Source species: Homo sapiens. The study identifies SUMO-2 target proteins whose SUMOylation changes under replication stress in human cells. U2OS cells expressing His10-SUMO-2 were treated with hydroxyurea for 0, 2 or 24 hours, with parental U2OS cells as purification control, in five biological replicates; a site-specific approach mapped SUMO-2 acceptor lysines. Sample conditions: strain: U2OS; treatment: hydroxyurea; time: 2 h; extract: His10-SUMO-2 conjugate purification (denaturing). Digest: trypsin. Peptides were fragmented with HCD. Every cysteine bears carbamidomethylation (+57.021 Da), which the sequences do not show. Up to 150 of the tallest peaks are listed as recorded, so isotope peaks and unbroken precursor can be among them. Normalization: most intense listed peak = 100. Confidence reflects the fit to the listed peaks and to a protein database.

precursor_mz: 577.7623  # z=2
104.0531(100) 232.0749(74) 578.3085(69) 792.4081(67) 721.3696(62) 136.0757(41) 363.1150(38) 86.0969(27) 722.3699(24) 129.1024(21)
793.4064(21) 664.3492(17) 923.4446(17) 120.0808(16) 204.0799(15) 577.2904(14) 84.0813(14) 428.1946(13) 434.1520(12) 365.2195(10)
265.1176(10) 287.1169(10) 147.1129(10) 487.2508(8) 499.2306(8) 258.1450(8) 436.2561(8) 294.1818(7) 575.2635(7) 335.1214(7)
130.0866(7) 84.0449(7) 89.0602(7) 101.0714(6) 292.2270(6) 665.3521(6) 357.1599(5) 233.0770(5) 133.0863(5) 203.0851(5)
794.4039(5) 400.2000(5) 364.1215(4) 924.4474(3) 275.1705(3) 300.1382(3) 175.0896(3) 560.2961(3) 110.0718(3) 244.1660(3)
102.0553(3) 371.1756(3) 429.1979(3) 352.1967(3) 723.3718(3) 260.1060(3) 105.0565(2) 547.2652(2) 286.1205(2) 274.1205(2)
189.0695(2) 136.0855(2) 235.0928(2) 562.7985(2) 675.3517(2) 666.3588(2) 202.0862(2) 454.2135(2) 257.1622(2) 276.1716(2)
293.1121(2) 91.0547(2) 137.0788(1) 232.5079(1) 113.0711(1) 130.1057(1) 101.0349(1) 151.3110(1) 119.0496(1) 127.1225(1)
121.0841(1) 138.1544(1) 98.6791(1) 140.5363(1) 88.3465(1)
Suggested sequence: [Carbamyl]-GMMAGPMAAFK
Assignment confidence: confident, 99%
PTMs: carbamylation on the N-terminus | Formula: C49H79N13O13S3 | Calculated mass: 1153.5082 Da | Error: +1.6 ppm | Explained intensity: 67% | Bond coverage: 9 of 10 | Source protein: Cytokine-like nuclear factor N-PAC (GLYR1, Q49A26) | Protein positions: 191-201 | Organism: Homo sapiens | Observed mass: 1153.510 Da | Residues whose order the peaks leave open: P6-M7
What each peak is:
84.08 → imm. K-NH3
101.03 → b1
104.05 → imm. M
105.06 → imm. M iso1
120.08 → imm. F
121.08 → imm. F iso1
129.10 → y1-H2O
130.09 → y1-NH3
130.11 → y1-H2O iso1
147.11 → y1
175.09 → MA-CO internal
203.09 → MA internal
204.08 → a2
232.07 → b2
233.08 → b2 iso1
260.11 → MAG internal
274.12 → MAA internal
276.17 → y2-H2O
286.12 → GPM internal
294.18 → y2
300.14 → PMA internal
335.12 → a3
357.16 → MAGP internal
363.12 → b3
364.12 → b3 iso1
365.22 → y3
371.18 → PMAA internal
434.15 → b4
436.26 → y4
664.35 → y6
665.35 → y6 iso1
666.36 → y6 iso2
721.37 → y7
722.37 → y7 iso1
723.37 → y7 iso2
792.41 → y8
793.41 → y8 iso1
794.40 → y8 iso2
923.44 → y9
924.45 → y9 iso1